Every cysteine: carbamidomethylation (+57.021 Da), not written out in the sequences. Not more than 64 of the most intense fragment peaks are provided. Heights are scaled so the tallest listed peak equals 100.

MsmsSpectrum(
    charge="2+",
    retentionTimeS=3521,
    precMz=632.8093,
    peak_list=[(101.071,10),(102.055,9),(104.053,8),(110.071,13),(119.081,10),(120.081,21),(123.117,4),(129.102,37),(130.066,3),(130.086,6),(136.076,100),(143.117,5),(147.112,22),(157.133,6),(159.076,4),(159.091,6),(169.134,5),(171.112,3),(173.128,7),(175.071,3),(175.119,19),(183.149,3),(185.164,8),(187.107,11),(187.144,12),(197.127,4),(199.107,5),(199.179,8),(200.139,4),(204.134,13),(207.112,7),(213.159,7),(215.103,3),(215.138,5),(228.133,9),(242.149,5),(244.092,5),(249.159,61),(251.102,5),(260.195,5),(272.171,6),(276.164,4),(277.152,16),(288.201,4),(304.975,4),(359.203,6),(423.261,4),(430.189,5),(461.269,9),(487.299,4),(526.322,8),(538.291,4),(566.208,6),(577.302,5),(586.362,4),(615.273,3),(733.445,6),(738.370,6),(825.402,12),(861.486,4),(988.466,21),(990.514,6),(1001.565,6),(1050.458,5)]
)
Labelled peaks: y1+ 147.11, y2+ 260.20, y3+ 423.26, y4+ 538.29, y6+ 738.37, y7+ 825.40, y8+ 988.47, b2+ 277.15, y1-H2O+ 129.10, y1-NH3+ 130.09, a2+ 249.16, internal SA 159.08, internal YS 251.10, immonium E 102.06, immonium Y 136.08
Possible peptides:
#1 YLYSAEDYIK: firm
PTMs: none
Formula: C60H85N11O19
Monoisotopic mass: 1263.6023 Da
Precursor error: +1.4 ppm
Explained intensity: 49%
Backbone bonds with an ion: 7 of 9
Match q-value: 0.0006
Residues whose order the peaks leave open: Y1-L2, A5-E6

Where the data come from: For digestion, trypsin was used. Instrument: Q Exactive HF-X, HCD.